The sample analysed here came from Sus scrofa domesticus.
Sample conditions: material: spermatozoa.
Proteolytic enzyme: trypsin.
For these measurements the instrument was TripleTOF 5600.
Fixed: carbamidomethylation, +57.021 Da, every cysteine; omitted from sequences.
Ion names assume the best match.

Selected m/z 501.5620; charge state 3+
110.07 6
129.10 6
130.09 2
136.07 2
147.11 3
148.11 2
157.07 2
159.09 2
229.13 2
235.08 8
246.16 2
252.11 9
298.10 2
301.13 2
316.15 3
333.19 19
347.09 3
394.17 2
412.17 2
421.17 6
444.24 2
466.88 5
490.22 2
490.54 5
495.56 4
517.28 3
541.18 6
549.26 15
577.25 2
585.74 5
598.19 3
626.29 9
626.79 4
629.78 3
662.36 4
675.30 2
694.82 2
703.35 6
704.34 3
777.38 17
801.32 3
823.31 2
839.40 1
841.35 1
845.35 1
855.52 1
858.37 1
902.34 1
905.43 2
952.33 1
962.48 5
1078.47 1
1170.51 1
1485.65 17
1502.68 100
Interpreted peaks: precursor at 1502.68, y2 at 333.19, y6 at 777.38, y4 at 549.26, b2 at 252.11, y10++ at 626.29, b2-NH3 at 235.08, immonium H at 110.07, b4 at 541.18, b7++ at 421.17, b10++ at 585.74, y8 at 962.48, y5 at 662.36, precursor-H2O+++ at 495.56, y1 at 147.11, immonium W at 159.09, b7-H2O at 823.31, y1-NH3 at 130.09, y7-H2O++ at 444.24, y11++ at 694.82
Best candidate: NHCEGKDLSEWK [firm]
Modifications: only the fixed ones | Chemical formula: C63H95N19O22S | Precursor error: +1.5 ppm | Explained intensity: 69% | Bonds covered: 8 of 11 | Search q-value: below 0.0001 | Residues the ladder does not order: C3-E4, G5-K6, S9-E10